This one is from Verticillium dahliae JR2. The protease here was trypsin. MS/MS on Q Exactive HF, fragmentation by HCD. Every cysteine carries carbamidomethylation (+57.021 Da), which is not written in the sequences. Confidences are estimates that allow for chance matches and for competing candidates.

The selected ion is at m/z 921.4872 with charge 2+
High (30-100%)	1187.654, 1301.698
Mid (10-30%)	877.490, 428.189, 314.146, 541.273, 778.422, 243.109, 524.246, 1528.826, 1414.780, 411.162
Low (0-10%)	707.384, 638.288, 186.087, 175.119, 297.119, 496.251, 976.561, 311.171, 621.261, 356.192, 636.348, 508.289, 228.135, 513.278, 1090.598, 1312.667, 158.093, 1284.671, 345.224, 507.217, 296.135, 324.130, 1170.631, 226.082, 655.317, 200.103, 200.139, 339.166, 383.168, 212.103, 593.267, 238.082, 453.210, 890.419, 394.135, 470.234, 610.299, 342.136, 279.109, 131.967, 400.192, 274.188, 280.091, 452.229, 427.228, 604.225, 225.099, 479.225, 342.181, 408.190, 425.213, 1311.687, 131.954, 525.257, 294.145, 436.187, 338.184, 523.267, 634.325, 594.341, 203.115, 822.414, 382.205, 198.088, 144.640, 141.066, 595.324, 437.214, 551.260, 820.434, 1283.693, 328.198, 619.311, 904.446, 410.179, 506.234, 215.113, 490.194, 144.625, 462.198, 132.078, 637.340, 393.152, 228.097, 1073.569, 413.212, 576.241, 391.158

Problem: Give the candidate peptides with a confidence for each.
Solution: NAQNINPNVVAAQYAVR (0.99)

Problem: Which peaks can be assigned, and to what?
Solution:
m/z 158.093: a2
m/z 175.119: y1
m/z 186.087: b2
m/z 200.103: int(AQ)
m/z 200.139: int(NI-CO)
m/z 212.103: int(NP)
m/z 215.113: int(QN-CO)
m/z 228.135: int(NI)
m/z 243.109: int(QN)
m/z 274.188: y2
m/z 296.135: b3-H2O
m/z 297.119: b3-NH3
m/z 311.171: int(PNV)
m/z 314.146: b3
m/z 328.198: y3-NH3
m/z 345.224: y3
m/z 356.192: int(QNI)
m/z 400.192: a4
m/z 410.179: b4-H2O
m/z 411.162: b4-NH3
m/z 425.213: int(NPNV)
m/z 427.228: int(AQNI)
m/z 428.189: b4
m/z 470.234: int(QNIN)
m/z 508.289: y4
m/z 513.278: a5
m/z 523.267: b5-H2O
m/z 524.246: b5-NH3
m/z 541.273: b5
m/z 636.348: y5
m/z 638.288: b6-NH3
m/z 655.317: b6
m/z 707.384: y6
m/z 778.422: y7
m/z 820.434: y15-NH3^2
m/z 877.490: y8
m/z 976.561: y9
m/z 1073.569: y10-NH3
m/z 1090.598: y10
m/z 1170.631: y11-NH3
m/z 1187.654: y11
m/z 1284.671: y12-NH3
m/z 1301.698: y12
m/z 1414.780: y13
m/z 1528.826: y14